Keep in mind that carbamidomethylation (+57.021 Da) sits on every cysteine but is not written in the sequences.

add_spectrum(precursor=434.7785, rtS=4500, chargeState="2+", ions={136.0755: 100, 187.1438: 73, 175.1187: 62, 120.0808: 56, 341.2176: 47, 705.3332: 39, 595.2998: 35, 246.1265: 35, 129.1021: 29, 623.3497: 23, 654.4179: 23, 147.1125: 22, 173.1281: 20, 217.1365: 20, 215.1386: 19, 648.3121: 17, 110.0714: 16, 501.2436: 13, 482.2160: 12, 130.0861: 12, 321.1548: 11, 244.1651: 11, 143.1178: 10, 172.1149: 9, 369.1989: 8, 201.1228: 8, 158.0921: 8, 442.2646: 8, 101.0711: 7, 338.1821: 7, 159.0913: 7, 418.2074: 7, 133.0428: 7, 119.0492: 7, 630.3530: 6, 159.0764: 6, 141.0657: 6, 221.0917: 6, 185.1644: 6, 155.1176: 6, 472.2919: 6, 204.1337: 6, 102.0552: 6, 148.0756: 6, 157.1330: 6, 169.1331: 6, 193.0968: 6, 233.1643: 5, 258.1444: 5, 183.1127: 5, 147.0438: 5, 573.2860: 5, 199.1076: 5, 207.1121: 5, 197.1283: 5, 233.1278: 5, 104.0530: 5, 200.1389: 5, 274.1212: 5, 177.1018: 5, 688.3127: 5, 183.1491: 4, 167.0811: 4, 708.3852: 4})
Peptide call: TIVLTPPK, probability 98%
Share of listed intensity explained: 26%
Bonds covered: 5 of 7
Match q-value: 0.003
Order not shown by the fragments: T1-I2, V3-L4
Peak labels: {"y1-H2O": 129.1021, "y1-NH3": 130.0861, "y1": 147.1125, "a2": 187.1438, "b2-H2O": 197.1283, "b2": 215.1386, "y2": 244.1651, "y3": 341.2176, "y4": 442.2646, "y6": 654.4179}

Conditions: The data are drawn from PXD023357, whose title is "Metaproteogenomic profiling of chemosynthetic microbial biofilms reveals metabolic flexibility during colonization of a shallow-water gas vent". Sample details: organism: microbial mat metagenome (Epsilon- and Gammaproteobacteria); material: filamentous microbial biofilm; setting: shallow-water marine gas vent, about 3 m depth; extract: total protein, Laemmli buffer and urea, in-gel trypsin digest; method: label-free nanoLC-MS/MS, C18, Q Exactive HF, data-dependent acquisition. The sample was digested using trypsin.